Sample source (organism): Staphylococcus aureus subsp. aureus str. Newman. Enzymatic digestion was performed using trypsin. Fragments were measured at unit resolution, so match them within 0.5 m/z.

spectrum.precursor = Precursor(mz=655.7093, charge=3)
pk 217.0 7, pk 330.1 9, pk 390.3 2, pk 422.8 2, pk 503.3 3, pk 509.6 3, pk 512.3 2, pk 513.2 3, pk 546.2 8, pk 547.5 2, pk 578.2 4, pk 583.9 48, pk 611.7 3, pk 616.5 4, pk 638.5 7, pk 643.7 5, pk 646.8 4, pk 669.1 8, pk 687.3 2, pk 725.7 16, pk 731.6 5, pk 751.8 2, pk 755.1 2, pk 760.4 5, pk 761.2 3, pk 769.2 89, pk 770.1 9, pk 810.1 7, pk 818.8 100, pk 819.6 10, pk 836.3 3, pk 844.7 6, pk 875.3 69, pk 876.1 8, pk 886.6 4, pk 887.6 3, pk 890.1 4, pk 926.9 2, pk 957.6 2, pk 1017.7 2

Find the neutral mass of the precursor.
Multiplying (m/z − 1.00728) by 3 gives a neutral mass of 1964.106 Da.

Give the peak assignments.
390.3 [y3]; 616.5 [y5]; 731.6 [y6]; 844.7 [y7]; 422.8 [y7++]; 957.6 [y8]; 669.1 [y11++]; 725.7 [y12++]; 769.2 [y13++]; 818.8 [y14++]; 546.2 [y14+++]; 875.3 [y15++]; 583.9 [y15+++]; 217.0 [b2]; 330.1 [b3]

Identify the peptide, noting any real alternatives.
SEIVSLNHQILDLLSKR (firm)

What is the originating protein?
DAHP synthetase-chorismate mutase (NWMN_1630, A0A0H3K927), residues 10 to 26.

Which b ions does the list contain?
b2 and b3.